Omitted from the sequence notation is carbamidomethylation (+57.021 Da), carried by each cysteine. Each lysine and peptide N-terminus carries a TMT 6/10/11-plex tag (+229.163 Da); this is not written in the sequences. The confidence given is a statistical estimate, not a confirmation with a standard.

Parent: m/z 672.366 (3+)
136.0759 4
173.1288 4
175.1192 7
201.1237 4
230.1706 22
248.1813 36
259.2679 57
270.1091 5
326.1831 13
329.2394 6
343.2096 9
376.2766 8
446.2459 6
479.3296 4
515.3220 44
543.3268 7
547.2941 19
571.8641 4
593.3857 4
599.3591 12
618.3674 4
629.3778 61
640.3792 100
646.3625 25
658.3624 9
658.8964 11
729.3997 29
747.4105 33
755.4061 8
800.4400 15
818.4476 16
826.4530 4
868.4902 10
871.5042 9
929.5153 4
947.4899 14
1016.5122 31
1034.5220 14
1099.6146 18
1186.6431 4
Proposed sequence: SETVTAESILDPSLPAR
Chance of being right: 50%
Other possibilities: SETVTAESLLDPSLPAR (prob. 50%)
Mass alone cannot separate the I and L versions.
Annotated peaks under the best match:
int. TV-CO	173.1288
y1	175.1192
int. TV	201.1237
intact tag	230.1706
y3-NH3	326.1831
y3	343.2096
b2	446.2459
y5	543.3268
b3	547.2941
a4	618.3674
y6	640.3792
b4	646.3625
b5-H2O	729.3997
b5	747.4105
y7	755.4061
b6-H2O	800.4400
b6	818.4476
y8	868.4902
b7	947.4899
b8-H2O	1016.5122
b8	1034.5220

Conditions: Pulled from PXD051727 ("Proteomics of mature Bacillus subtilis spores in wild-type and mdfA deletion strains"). The sample material stems from Bacillus subtilis PY79. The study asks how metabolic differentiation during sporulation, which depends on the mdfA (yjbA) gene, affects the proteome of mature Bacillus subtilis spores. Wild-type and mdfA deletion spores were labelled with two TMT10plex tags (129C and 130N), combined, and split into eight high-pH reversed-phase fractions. Sample conditions: strain: PY79; material: mature spores; extract: high pH reversed-phase peptide fraction; fraction: 2. Protein digestion was performed with trypsin. Measured on Orbitrap Fusion.